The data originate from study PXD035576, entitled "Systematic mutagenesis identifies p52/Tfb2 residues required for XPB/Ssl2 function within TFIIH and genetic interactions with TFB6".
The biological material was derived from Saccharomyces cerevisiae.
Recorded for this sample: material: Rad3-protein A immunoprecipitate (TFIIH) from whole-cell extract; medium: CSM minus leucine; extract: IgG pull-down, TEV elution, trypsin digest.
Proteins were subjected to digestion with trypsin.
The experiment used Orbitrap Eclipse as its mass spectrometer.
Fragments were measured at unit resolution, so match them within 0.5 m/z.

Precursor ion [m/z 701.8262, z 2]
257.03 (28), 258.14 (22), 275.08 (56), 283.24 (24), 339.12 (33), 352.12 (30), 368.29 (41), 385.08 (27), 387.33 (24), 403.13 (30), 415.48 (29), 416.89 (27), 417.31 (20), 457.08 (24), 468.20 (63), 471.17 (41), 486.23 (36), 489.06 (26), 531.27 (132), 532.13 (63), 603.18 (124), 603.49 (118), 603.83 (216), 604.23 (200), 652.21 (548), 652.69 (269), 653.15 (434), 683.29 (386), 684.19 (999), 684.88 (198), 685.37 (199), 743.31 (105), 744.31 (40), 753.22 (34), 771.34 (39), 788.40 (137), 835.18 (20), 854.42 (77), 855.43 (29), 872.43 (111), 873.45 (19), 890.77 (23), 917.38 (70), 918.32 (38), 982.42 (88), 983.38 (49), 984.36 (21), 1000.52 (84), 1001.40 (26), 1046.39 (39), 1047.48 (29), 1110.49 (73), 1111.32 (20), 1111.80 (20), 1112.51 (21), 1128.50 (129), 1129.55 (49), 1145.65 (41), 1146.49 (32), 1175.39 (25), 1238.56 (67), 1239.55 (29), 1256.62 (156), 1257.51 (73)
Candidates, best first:
#1 EKVEEQEQQQQ 0.99
Formula: C56H91N17O25; Monoisotopic mass: 1401.6372 Da; Intensity explained: 31%; Source protein: Small ribosomal subunit protein uS10 (RPS20, P38701); Position in protein: 7-17; Termini: one end was not made by the enzyme; Order not shown by the fragments: E1-K2
Fragment annotation: {"y2": 275.08, "b3-18": 339.12, "y3": 403.13, "b4-18": 468.20, "b4": 486.23, "y4": 531.27, "y4+i": 532.13, "b6": 743.31, "b6+i": 744.31, "y6-17": 771.34, "y6": 788.40, "b7-18": 854.42, "b7": 872.43, "b7+i": 873.45, "y7": 917.38, "y7+i": 918.32, "b8-18": 982.42, "b8": 1000.52, "b8+i": 1001.40, "y8": 1046.39, "y8+i": 1047.48, "b9-18": 1110.49, "b9-18+i": 1111.32, "b9": 1128.50, "b9+i": 1129.55, "y9": 1145.65, "y9+i": 1146.49, "b10-18": 1238.56, "b10": 1256.62, "b10+i": 1257.51}